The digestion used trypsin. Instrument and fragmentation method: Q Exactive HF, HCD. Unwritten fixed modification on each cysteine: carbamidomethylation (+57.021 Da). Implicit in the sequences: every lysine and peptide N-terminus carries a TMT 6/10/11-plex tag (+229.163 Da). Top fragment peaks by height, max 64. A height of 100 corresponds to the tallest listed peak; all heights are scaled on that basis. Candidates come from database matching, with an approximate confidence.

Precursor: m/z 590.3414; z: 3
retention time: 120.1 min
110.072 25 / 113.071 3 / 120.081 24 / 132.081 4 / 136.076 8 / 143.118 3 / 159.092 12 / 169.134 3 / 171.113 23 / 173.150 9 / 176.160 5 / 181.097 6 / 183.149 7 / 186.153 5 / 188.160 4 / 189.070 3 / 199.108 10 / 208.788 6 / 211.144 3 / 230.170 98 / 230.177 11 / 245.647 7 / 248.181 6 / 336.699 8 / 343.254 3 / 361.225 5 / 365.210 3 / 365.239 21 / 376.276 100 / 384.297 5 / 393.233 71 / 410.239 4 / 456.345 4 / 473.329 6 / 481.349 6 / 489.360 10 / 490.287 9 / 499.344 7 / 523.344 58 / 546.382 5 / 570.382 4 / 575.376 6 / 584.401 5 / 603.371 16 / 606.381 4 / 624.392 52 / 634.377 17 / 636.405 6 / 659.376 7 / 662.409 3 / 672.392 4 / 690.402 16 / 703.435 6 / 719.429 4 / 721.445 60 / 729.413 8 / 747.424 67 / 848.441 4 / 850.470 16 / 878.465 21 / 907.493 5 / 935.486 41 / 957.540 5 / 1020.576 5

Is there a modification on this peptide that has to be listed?
No, none.

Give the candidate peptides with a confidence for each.
YPLSGMGLPTFK
P(correct): 0.99
Close rivals: none close

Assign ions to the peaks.
120.08	imm. F
136.08	imm. Y
143.12	internal GL-CO
171.11	internal GL
181.10	internal PT-H2O
183.15	internal PL-CO
189.07	internal GM
199.11	internal PT
211.14	internal PL
230.17	cleaved tag
361.23	y4^2+
365.24	a1
376.28	y1
393.23	b1
490.29	b2
523.34	y2
575.38	a3
603.37	b3
606.38	y3-H2O
624.39	y3
662.41	a4
672.39	b4-H2O
690.40	b4
703.44	y4-H2O
719.43	a5
721.45	y4
729.41	b5-H2O
747.42	b5
850.47	a6
878.47	b6
907.49	a7
935.49	b7

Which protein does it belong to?
Alkyldihydroxyacetonephosphate synthase, peroxisomal (AGPS, O00116), residues 118 to 129.